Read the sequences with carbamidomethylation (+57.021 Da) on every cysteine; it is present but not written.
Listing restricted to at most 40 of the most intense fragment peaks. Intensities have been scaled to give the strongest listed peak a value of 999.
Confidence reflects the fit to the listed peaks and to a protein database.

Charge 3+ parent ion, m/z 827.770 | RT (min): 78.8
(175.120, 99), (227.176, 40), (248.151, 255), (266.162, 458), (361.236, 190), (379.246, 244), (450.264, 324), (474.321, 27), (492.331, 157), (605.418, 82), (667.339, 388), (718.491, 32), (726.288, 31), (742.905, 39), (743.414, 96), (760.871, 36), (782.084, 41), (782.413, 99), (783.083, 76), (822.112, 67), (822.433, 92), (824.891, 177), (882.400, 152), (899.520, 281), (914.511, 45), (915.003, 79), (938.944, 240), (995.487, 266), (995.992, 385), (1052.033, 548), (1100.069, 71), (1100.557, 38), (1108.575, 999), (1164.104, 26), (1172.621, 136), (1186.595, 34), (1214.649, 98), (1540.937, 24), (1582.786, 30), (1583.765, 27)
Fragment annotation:
175.120  y1
899.520  y8
450.264  y8^2
667.339  y12^2
824.891  y15^2
882.400  y16^2
938.944  y17^2
995.487  y18^2
1052.033  y19^2
1108.575  y20^2
1172.621  y21^2
782.084  y21^3
266.162  b2
379.246  b3
492.331  b4
605.418  b5
1582.786  b14
1100.069  y20-NH3^2
1164.104  y21-NH3^2
248.151  b2-H2O
361.236  b3-H2O
474.321  b4-H2O
227.176  int II
782.413  y21^3 13C
995.992  y18^2 13C
Top hit: HKIIILDEADSMTDGAQQALRR
ID confidence: probable, 90%
Lower-ranked matches: -
Elemental formula: C104H177N33O35S
Bond coverage: 10 of 21
Source protein: Replication factor C subunit 2 (RFC2, P35250)
Neutral mass: 2480.288 Da
Order not shown by the fragments: E8-D10, S11-D14, G15-R21

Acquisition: The sample under study is from Homo sapiens. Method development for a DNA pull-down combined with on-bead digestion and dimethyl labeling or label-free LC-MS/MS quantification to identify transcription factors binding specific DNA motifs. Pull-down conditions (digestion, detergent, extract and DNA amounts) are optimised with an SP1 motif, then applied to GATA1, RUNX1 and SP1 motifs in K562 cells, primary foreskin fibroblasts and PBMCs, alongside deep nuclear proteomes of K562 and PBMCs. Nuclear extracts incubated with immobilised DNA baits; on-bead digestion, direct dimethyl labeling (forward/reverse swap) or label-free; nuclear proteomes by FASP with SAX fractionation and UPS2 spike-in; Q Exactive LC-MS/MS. Recorded for this sample: treatment: SP1 motif DNA; method: label-free; reduction/alkylation: TCEP and MMTS. The peptides result from digestion with trypsin. Which fragmentation method? HCD.